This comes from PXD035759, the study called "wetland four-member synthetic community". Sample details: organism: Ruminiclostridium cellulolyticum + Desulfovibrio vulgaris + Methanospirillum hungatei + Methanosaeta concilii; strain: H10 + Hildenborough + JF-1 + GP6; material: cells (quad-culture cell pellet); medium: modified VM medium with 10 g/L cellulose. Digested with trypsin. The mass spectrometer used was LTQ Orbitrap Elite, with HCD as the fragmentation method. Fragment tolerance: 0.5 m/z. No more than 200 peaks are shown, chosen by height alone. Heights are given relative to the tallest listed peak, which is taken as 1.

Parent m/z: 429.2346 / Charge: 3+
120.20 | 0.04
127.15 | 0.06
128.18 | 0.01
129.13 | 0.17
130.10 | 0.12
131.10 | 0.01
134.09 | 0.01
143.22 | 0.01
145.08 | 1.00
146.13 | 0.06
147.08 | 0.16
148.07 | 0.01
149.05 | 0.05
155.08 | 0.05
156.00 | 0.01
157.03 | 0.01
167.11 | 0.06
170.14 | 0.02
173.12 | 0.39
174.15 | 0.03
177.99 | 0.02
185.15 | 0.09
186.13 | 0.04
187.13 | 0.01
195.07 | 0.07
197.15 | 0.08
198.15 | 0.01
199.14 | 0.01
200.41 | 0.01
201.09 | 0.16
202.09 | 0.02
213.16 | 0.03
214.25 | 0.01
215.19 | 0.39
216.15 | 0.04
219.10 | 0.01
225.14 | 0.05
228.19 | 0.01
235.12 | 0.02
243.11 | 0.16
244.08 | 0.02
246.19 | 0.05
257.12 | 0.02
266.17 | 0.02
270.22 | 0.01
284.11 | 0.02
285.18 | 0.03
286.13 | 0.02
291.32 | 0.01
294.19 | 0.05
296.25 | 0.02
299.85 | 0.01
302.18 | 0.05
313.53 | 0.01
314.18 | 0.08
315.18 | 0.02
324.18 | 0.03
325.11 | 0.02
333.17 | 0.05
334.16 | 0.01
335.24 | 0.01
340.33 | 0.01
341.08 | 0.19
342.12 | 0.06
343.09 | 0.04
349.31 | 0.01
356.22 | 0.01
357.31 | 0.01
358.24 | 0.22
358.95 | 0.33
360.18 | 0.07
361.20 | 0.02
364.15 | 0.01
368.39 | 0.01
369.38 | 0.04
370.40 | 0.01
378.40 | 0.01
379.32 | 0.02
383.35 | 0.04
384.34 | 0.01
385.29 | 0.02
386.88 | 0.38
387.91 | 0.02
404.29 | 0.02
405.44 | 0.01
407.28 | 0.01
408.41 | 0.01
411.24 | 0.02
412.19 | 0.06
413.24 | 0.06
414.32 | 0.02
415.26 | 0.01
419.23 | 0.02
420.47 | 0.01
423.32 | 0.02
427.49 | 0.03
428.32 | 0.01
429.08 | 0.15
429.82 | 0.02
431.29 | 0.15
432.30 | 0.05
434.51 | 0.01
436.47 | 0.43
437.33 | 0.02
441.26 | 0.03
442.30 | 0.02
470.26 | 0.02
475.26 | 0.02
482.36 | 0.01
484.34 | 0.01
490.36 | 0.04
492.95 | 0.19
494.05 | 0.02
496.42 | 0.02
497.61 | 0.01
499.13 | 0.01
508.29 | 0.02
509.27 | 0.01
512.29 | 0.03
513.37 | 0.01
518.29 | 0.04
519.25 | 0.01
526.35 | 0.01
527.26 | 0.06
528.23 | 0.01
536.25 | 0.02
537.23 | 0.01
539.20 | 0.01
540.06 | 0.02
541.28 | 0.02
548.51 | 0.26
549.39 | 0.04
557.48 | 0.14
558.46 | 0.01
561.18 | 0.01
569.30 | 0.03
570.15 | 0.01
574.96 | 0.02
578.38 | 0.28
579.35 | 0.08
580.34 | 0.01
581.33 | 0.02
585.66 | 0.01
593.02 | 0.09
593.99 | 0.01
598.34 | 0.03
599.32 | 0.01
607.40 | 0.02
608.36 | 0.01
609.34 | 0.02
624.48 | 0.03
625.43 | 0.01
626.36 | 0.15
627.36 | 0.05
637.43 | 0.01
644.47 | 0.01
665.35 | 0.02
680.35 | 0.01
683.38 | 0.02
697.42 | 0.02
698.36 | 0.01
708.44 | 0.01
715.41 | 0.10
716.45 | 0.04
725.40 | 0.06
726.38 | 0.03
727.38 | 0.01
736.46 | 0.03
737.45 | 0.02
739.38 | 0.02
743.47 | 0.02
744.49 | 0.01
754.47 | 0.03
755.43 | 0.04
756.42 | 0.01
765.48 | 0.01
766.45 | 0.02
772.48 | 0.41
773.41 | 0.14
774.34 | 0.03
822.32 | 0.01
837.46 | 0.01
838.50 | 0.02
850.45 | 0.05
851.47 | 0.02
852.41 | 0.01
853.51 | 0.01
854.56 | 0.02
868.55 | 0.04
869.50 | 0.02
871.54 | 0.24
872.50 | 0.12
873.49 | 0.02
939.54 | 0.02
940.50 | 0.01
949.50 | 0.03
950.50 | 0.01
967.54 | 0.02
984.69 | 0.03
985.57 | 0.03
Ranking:
* TAEIVGHFANVK (0.99)
Calculated monoisotopic mass: 1284.6826 Da
Explained intensity: 49%
Bonds covered: 10 of 11
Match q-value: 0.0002
Source protein: Methyl-accepting chemotaxis sensory transducer (Ccel_0496, B8I6I6)
Organism: Ruminiclostridium cellulolyticum
Order not fixed by the main ion series: A9-N10
Peak identities: {"120.20": "Imm-F", "129.13": "y1-H2O", "145.08": "a2", "147.08": "y1", "155.08": "b2-H2O", "173.12": "b2", "246.19": "y2", "284.11": "b3-H2O", "302.18": "b3", "358.24": "y6^2+", "386.88": "y7^2+", "431.29": "y4", "432.30": "y4 isotope", "436.47": "y8^2+", "492.95": "y9^2+", "548.51": "y10-H2O^2+", "557.48": "y10^2+", "578.38": "y5", "579.35": "y5 isotope", "593.02": "y11^2+", "715.41": "y6", "716.45": "y6 isotope", "772.48": "y7", "773.41": "y7 isotope", "871.54": "y8", "872.50": "y8 isotope", "984.69": "y9"}